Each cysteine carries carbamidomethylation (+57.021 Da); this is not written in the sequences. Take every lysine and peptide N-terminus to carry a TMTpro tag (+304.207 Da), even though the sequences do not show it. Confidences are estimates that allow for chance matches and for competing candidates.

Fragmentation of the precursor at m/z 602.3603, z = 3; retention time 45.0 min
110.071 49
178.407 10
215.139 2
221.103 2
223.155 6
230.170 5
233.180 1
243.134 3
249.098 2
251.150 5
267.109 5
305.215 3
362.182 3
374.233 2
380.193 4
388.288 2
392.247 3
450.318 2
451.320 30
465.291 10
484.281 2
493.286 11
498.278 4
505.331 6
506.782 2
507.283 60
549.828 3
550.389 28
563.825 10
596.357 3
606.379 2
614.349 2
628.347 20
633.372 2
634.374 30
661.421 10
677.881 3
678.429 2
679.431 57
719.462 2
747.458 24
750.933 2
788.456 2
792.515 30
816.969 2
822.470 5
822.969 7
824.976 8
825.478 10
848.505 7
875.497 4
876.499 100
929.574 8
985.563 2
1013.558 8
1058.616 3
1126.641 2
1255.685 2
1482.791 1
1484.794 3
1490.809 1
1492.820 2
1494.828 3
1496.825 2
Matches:
  SLELEHIEVK, near certain, 99%
Calculated mass: 1804.0591 Da; Error: -0.0 ppm; Cleavages seen: 9 of 9; Protein match: Leucine--tRNA ligase, cytoplasmic (LARS1, Q9P2J5); Precursor neutral mass: 1804.059 Da; Cleavage: one end was not made by the enzyme
Fragment ions:
110.071 49 Imm-H
178.407 10 ?
215.139 2 internal LE-CO
221.103 2 ?
223.155 6 internal HI-CO
230.170 5 ?
233.180 1 ?
243.134 3 internal LE
249.098 2 internal EH-H2O
251.150 5 internal HI
267.109 5 internal EH
305.215 3 cleaved tag
362.182 3 internal LEH-H2O
374.233 2 ?
380.193 4 internal LEH
388.288 2 ?
392.247 3 b1
450.318 2 ?
451.320 30 y1
465.291 10 y5++
484.281 2 ?
493.286 11 ?
498.278 4 b6-H2O++
505.331 6 b2
506.782 2 ?
507.283 60 b6++
549.828 3 ?
550.389 28 y2
563.825 10 b7++
596.357 3 precursor-H2O+++
606.379 2 a3
614.349 2 ?
628.347 20 b8++
633.372 2 ?
634.374 30 b3
661.421 10 y3-H2O
677.881 3 b9++
678.429 2 ?
679.431 57 y3
719.462 2 a4
747.458 24 b4
750.933 2 ?
788.456 2 ?
792.515 30 y4
816.969 2 ?
822.470 5 ?
822.969 7 ?
824.976 8 ?
825.478 10 ?
848.505 7 a5
875.497 4 ?
876.499 100 b5
929.574 8 y5
985.563 2 a6
1013.558 8 b6
1058.616 3 y6
1126.641 2 b7
1255.685 2 b8
1482.791 1 ?
1484.794 3 ?
1490.809 1 ?
1492.820 2 ?
1494.828 3 ?
1496.825 2 ?

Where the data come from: Species sampled: Homo sapiens. Sample conditions: strain: HCT116; material: cell lysate; extract: soluble fraction after 48-58 °C heat gradient; multiplexed treatments: water control, O-acetyl-ADP-ribose, ADP-ribose, nicotinamide, NAD, AMP (1 mM each). Proteolytic enzyme: trypsin. Instrument: Orbitrap Fusion Lumos (fragmentation by HCD).